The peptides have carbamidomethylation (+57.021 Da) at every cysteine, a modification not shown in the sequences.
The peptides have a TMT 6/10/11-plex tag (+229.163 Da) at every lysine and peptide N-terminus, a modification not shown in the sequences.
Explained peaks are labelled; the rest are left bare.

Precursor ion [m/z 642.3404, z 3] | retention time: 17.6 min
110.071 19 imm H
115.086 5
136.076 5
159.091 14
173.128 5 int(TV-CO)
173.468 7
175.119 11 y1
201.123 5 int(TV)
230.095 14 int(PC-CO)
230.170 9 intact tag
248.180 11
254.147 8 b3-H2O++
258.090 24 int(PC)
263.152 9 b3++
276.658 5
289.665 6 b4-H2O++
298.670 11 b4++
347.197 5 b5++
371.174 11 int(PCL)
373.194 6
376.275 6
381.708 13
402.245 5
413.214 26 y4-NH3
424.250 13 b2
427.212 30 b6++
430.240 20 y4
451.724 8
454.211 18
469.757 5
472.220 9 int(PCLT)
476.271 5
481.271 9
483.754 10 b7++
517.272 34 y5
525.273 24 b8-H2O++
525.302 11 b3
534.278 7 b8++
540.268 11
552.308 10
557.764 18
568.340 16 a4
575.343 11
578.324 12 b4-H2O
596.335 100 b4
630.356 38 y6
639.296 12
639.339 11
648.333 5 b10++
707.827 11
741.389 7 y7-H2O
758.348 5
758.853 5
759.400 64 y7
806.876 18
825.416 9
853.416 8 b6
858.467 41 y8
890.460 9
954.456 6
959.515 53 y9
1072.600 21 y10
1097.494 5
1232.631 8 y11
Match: GHTAPCLTVELSPTGR
Confidence: 99%
Runners-up: none
Formula: C79[13C]4H138N23[15N]O26S; Calculated monoisotopic mass: 1924.0039 Da; Explained intensity: 73%; Source protein: WD40 repeat-containing protein (CTHT_0010010, G0S0H2); Location: 220-235; Precursor neutral mass: 1923.999 Da; Order not fixed by the main ion series: G1-H2, P13-G15
Apparently also in the isolation window: M[Oxidation]YVWEPTHYPDNDRDNIR, 4+, precursor 642.30. Ions: y3 402.245, b2 540.268, b3 639.339, b4 825.416, b5 954.456

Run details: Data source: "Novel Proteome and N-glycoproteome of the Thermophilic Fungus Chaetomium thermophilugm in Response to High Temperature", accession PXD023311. Taxonomy: Thermochaetoides thermophila. Protease: trypsin. Run on Q Exactive Plus, fragmented with HCD.